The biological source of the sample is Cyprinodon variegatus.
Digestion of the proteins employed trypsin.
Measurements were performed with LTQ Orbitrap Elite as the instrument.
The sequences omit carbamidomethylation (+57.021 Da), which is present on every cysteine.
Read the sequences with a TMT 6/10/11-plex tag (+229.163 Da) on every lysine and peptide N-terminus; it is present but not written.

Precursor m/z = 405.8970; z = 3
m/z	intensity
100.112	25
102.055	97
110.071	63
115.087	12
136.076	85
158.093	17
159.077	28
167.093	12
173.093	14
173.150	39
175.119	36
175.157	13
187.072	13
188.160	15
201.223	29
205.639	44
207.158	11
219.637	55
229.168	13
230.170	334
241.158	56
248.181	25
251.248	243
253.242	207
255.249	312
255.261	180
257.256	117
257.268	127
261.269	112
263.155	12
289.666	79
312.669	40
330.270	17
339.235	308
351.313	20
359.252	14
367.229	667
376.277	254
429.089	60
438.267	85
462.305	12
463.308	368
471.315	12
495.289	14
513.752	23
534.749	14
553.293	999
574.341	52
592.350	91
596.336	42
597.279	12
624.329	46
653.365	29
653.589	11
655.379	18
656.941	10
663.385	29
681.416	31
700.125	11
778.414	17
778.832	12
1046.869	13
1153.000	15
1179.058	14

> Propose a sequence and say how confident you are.
1) HADAESK [firm]

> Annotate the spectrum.
mz,ion
376.277,y1
463.308,y2
592.350,y3
663.385,y4
778.414,y5
367.229,b1
438.267,b2
219.637,b2++
553.293,b3
624.329,b4
312.669,b4++
359.252,y1-NH3
574.341,y3-H2O
339.235,a1
596.336,a4
159.077,int AD-CO
187.072,int AD
102.055,imm E
110.071,imm H
230.170,whole tag

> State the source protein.
Hypoxia up-regulated protein 1 (A0A3Q2FCG5), residues 508 to 514.